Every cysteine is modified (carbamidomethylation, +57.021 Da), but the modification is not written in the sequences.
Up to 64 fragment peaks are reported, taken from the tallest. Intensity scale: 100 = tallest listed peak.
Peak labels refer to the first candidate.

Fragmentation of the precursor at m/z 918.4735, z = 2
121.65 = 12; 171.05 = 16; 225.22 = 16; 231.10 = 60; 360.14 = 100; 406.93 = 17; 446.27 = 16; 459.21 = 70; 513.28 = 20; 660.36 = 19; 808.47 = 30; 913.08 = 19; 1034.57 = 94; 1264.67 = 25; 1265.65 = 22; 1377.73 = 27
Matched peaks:
ion	m/z
y4	513.28
y7 +PVV	808.47
y9 +PE	1034.57
y11 +TE	1264.67
y12 +I	1377.73
b2 +TE	231.10
b3 +E	360.14
b4 +V	459.21
First choice: TEEVITEPEPVVHQTK (prob. 0.90)
Modifications: none; Calculated mass: 1834.9313 Da; Precursor mass error: +0.6 ppm; Share of listed intensity explained: 76%; Species: Trichoplusia ni; Neutral mass: 1834.932 Da

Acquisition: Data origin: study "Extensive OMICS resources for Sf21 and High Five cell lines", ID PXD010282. The study's record names Spodoptera frugiperda and Trichoplusia ni. Sample details: strain: High Five; material: cells; extract: tryptic peptides, high pH reversed-phase prefractionated; method: MaxQuant Andromeda peak list, HCD FTMS. For digestion, trypsin was used. Fragments with a clear isotope pattern were recalculated as singly charged ions.